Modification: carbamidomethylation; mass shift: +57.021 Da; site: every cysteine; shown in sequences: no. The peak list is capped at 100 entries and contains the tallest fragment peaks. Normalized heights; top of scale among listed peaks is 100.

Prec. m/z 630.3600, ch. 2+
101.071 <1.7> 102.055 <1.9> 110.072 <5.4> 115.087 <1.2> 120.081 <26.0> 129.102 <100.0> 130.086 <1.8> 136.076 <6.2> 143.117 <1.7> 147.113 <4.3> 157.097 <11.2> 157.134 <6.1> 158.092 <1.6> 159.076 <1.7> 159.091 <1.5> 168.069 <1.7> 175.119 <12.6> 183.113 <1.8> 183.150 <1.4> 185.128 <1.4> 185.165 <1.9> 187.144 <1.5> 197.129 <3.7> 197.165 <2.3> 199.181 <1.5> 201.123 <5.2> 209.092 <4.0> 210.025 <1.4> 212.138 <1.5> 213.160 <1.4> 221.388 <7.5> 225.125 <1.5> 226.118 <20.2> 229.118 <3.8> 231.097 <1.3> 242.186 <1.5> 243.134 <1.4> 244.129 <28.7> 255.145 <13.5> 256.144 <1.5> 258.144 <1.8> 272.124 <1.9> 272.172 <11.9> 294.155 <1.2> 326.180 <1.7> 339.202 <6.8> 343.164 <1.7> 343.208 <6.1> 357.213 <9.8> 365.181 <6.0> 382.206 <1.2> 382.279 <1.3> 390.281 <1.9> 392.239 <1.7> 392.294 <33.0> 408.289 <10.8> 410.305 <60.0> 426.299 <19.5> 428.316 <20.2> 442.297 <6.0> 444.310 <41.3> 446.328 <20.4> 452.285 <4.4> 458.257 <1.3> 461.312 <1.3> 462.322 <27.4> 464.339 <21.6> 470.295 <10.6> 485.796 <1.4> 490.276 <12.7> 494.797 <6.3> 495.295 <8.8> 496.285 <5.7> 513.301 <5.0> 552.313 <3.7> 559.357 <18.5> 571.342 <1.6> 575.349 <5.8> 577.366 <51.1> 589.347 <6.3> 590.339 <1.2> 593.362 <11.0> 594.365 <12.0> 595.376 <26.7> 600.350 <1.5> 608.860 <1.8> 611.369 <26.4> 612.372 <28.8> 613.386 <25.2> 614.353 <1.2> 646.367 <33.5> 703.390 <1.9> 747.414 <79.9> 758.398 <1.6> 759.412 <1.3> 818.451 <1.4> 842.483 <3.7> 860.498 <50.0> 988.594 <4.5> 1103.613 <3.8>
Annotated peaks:
175.119  y1
272.172  y2
343.208  y3
490.276  y4
589.347  y5
646.367  y6
747.414  y7
860.498  y8
988.594  y9
494.797  y9^2+
1103.613  y10
552.313  y10^2+
157.097  b1
272.124  b2
513.301  b4
614.353  b5
158.092  y1-NH3
255.145  y2-NH3
326.180  y3-NH3
842.483  y8-H2O
485.796  y9-H2O^2+
382.206  b3-H2O
495.295  b4-H2O
129.102  a1
244.129  a2
159.076  TG internal
242.186  KL internal
258.144  TGV internal
357.213  DKL internal
458.257  DKLT internal
120.081  Imm-F
Best candidate: (carb)-LDKLTGVFAPR
P(correct): 0.99
Modified residues: carbamylation on the N-terminus | Chemical formula: C57H94N16O16 | Theoretical neutral mass: 1258.7034 Da | Mass error: +1.6 ppm | Intensity explained: 42% | Backbone bonds with an ion: 10 of 10 | Observed mass: 1258.705 Da

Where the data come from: In terms of species, the sample is from Homo sapiens. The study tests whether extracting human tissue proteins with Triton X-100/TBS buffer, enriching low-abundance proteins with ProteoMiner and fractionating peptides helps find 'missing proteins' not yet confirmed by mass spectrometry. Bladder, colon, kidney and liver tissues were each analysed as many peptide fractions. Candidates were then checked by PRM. Sample conditions: material: colon tissue; method: LC-MS/MS, Q Exactive HF. Fragmentation technique: HCD.